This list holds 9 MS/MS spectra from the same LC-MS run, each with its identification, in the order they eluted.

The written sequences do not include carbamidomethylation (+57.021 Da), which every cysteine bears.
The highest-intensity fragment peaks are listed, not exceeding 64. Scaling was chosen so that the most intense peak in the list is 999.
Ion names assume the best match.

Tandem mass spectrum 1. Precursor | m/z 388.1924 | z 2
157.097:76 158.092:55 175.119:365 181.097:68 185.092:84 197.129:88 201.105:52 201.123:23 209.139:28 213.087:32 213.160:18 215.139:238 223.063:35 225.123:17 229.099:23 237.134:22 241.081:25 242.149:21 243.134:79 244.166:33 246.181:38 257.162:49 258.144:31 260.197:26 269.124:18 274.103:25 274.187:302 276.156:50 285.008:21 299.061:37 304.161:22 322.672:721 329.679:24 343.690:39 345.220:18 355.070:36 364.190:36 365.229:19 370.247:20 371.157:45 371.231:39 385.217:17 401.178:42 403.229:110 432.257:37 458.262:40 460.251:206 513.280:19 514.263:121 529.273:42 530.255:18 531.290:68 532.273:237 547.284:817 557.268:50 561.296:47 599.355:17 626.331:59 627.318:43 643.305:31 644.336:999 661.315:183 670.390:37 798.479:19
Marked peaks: int PS-28 (157.097); y1-17 (158.092); y1 (175.119); int PS (185.092); a2 (201.105); b2 (229.099); y2-17 (257.162); int SGE (274.103); y2 (274.187); y6(2+) (322.672); int PSGE (371.157); y3-18 (385.217); y3 (403.229); y4 (460.251); y5-18 (529.273); y5-17 (530.255); y5 (547.284); y6-18 (626.331); y6 (644.336)
Call: MPSGEVR - 99%
Modifications: none; Formula: C31H54N10O11S; Theoretical neutral mass: 774.3694 Da; Mass error: +1.1 ppm; Bonds covered: 6 of 6

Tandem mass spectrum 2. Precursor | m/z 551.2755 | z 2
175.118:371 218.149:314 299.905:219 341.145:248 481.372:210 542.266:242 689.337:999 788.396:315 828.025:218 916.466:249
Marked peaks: y1 (175.118); y4 (542.266); y5 (689.337); y6 (788.396); y7 (916.466)
Call: ANQVFTHER - 99%
Modifications: none; Formula: C47H72N16O15; Theoretical neutral mass: 1100.5363 Da; Mass error: +0.1 ppm; Bonds covered: 5 of 8

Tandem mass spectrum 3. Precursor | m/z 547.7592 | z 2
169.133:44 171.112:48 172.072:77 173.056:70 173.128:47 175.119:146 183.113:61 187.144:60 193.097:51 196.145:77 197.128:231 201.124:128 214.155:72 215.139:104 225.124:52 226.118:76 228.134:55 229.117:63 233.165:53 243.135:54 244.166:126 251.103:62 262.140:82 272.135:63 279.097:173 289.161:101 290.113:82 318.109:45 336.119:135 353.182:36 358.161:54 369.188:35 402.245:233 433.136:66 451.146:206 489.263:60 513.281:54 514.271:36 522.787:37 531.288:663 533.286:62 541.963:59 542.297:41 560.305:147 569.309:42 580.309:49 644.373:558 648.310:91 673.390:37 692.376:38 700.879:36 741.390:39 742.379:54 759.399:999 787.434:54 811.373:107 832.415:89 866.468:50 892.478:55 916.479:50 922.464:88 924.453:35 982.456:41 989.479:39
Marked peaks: b2 (173.056); y1 (175.119); int DI-28 (201.124); int IE-28 (215.139); int IE-18 (225.124); int LN (228.134); int DI (229.117); int IE (243.135); int YD-28 (251.103); y2-17 (272.135); int YD (279.097); y2 (289.161); b3-18 (318.109); b3 (336.119); int DIE (358.161); y3 (402.245); b4-18 (433.136); b4 (451.146); y4-18 (513.281); y4 (531.288); y5 (644.373); y6-18 (741.390); y6-17 (742.379); y6 (759.399); y7 (922.464)
Call: DGYDIELNR - 99%
Modifications: none; Formula: C46H71N13O18; Theoretical neutral mass: 1093.5040 Da; Mass error: -0.1 ppm; Bonds covered: 7 of 8

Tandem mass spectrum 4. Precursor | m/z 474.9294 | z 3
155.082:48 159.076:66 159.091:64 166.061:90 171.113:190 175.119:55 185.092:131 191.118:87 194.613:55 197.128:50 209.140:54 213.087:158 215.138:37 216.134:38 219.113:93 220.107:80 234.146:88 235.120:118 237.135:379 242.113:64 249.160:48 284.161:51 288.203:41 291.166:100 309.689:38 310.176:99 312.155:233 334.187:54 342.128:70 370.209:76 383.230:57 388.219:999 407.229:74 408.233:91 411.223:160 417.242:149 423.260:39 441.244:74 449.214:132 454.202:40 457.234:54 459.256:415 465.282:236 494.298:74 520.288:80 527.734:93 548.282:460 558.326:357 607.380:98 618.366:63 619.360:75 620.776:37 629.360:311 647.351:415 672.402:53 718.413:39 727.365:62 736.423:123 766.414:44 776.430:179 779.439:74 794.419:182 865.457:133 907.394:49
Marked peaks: int PG (155.082); int AV (171.113); int PD-28 (185.092); int FA-28 (191.118); y4(2+) (194.613); a2 (209.140); int PD (213.087); y2-18 (216.134); int FA (219.113); y2 (234.146); int HP (235.120); b2 (237.135); int PGS (242.113); y3 (291.166); int PDV (312.155); b3 (334.187); y4-18 (370.209); y4 (388.219); int PDVV (411.223); y5-18 (441.244); b4 (449.214); y5 (459.256); a5 (520.288); b5 (548.282); y6 (558.326); a6 (619.360); y7 (629.360); b6 (647.351); y8 (776.430); b7 (794.419); b8 (865.457)
Call: VHPDVVFAVAPGSK - 99%
Modifications: none; Formula: C66H103N17O18; Theoretical neutral mass: 1421.7667 Da; Mass error: -0.2 ppm; Bonds covered: 11 of 13

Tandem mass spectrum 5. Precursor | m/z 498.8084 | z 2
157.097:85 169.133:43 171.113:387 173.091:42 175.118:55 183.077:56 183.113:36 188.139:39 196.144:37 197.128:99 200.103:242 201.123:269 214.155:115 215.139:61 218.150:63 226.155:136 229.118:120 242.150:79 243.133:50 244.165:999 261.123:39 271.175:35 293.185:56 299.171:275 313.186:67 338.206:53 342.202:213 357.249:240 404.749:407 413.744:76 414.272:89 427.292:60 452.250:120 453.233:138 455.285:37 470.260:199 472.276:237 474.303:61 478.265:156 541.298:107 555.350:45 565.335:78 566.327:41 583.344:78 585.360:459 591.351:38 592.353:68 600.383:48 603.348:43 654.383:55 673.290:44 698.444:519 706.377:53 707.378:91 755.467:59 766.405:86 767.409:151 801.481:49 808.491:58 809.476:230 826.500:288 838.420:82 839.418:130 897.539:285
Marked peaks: b2 (171.113); int AQ (200.103); int LD-28 (201.123); int QI-28 (214.155); y2-18 (226.155); int LD (229.118); int QI (242.150); y2 (244.165); a3 (271.175); y5(2+) (293.185); b3 (299.171); int AQI (313.186); int ILD (342.202); y3 (357.249); y7-18(2+) (404.749); int ILDI (455.285); int QILD (470.260); y4 (472.276); y5 (585.360); y6 (698.444); y7-18 (808.491); y7-17 (809.476); y7 (826.500); y8 (897.539)
Call: VAQILDIPK - 99%
Modifications: none; Formula: C46H81N11O13; Theoretical neutral mass: 995.6015 Da; Mass error: +0.7 ppm; Bonds covered: 7 of 8

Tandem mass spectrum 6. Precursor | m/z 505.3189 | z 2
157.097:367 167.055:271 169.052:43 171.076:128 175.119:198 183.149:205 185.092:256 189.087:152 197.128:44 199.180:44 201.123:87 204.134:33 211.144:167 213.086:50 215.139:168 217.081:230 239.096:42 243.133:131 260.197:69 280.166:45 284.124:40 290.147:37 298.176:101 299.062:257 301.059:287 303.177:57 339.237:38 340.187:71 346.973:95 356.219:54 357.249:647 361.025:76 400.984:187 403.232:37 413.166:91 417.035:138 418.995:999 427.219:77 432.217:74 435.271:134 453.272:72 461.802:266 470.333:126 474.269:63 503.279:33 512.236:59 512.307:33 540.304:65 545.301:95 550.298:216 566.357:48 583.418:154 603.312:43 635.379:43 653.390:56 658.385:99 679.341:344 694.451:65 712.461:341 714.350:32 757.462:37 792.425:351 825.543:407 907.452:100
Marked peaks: a2 (157.097); b2 (185.092); y2 (260.197); b3-18 (280.166); b3 (298.176); y3-18 (339.237); int PLE (340.187); int LEL (356.219); y3 (357.249); b4 (427.219); int PLEL (453.272); y8(2+) (461.802); y4 (470.333); a5 (512.307); b5 (540.304); int PLELL (566.357); y5 (583.418); b6-18 (635.379); b6 (653.390); y6-18 (694.451); y6 (712.461); y7 (825.543)
Call: SPLELLPLK - 99%
Modifications: none; Formula: C48H84N10O13; Theoretical neutral mass: 1008.6219 Da; Mass error: +1.3 ppm; Bonds covered: 7 of 8

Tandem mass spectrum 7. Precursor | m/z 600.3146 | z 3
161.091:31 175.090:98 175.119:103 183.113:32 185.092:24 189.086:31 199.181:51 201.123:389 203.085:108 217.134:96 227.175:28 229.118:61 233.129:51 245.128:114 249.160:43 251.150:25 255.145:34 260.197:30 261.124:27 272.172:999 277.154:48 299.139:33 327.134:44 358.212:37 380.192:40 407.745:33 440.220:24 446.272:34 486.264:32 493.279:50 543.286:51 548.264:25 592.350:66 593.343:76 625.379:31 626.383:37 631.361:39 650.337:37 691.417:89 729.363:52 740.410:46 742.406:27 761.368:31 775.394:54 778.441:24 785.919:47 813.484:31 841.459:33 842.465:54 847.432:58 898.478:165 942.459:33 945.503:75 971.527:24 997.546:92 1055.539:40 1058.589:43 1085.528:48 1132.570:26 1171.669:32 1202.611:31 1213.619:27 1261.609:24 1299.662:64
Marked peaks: y1 (175.119); a2 (201.123); int PF-28 (217.134); b2 (229.118); int PF (245.128); y2-17 (255.145); y2 (272.172); int IPF (358.212); y4 (486.264); y6 (729.363); y13(2+) (785.919); y14(2+) (842.465); y9 (1085.528); y10 (1213.619)
Call: DIPFIKENLENVDPR - 99%
Modifications: none; Formula: C80H127N21O26; Theoretical neutral mass: 1797.9261 Da; Mass error: -2.3 ppm; Bonds covered: 8 of 14
Looks chimeric with: LEHLVVVSPYEDGLSEYAHIK (4+, m/z 600.31): y2 (260.197); b3 (380.192); b4 (493.279); b5 (592.350); y5 (631.361); b6 (691.417); y7 (847.432); y10 (1132.570); y11 (1261.609)

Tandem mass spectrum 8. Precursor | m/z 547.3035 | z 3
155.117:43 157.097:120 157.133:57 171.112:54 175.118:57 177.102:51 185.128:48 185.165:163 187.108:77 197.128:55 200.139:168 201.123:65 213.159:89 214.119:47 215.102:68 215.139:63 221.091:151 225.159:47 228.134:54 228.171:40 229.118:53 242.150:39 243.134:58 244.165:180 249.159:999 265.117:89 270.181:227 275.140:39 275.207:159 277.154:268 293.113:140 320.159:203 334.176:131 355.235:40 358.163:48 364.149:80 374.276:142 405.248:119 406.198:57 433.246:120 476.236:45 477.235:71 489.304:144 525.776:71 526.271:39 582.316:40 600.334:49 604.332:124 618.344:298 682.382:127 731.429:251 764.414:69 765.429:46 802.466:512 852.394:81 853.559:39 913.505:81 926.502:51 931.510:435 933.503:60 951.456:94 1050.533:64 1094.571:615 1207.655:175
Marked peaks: int GV (157.097); int AI-28 (157.133); int AI (185.128); int VI-28 (185.165); int DV-28 (187.108); int VI (213.159); int DV (215.102); int IE-28 (215.139); int YG (221.091); int VK (228.171); int IE (243.134); a2 (249.159); int YE-28 (265.117); int GVI (270.181); y2 (275.207); b2 (277.154); int YE (293.113); int YGV (320.159); b3 (334.176); int IED (358.163); int YEA (364.149); y3 (374.276); a4 (405.248); int IYE (406.198); b4 (433.246); int IYEA (477.235); y4 (489.304); y5-18 (600.334); y10(2+) (604.332); y5 (618.344); y12(2+) (682.382); y6 (731.429); y7 (802.466); y8-18 (913.505); y8 (931.510); y9 (1094.571); y10 (1207.655)
Call: LYGVIYEAIEDVKK - 99%
Modifications: none; Formula: C77H122N16O23; Theoretical neutral mass: 1638.8869 Da; Mass error: +1.1 ppm; Bonds covered: 11 of 13

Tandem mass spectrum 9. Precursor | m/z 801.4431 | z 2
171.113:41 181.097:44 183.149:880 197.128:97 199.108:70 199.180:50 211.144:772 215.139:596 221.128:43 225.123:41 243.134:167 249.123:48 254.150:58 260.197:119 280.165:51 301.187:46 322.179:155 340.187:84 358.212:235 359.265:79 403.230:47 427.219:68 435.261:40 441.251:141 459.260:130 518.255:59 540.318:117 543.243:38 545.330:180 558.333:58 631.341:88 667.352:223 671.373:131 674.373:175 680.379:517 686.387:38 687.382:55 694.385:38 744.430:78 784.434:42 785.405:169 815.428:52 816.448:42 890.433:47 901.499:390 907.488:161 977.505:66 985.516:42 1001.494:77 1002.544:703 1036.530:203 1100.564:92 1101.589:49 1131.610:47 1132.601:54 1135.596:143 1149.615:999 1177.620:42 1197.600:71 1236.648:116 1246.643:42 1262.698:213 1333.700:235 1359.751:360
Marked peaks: int IP-28 (183.149); int IP (211.144); a2 (215.139); int FT-28 (221.128); b2-18 (225.123); b2 (243.134); int FT (249.123); y2 (260.197); b3-18 (322.179); b3 (340.187); int PLF (358.212); y3 (359.265); b4-18 (435.261); int PLFT (459.260); y5 (545.330); int PLFTV (558.333); y12-18(2+) (671.373); y6 (674.373); y12(2+) (680.379); int PLFTVQ (686.387); y7-17 (785.405); y8 (901.499); y9-17 (985.516); y9 (1002.544); y10-18 (1131.610); y10 (1149.615); y11 (1262.698); y12 (1359.751)
Call: EIPLFTVQEGEVLK - 99%
Modifications: none; Formula: C74H120N16O23; Theoretical neutral mass: 1600.8712 Da; Mass error: +0.3 ppm; Bonds covered: 9 of 13

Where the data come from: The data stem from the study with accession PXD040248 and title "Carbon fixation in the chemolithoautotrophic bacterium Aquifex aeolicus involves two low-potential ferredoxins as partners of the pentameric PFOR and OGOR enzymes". The sample analysed here came from Aquifex aeolicus. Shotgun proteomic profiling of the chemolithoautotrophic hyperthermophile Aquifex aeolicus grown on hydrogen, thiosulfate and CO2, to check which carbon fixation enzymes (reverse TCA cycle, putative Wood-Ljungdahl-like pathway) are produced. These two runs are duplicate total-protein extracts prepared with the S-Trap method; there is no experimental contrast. Digestion: trypsin. Acquired on Q Exactive with HCD.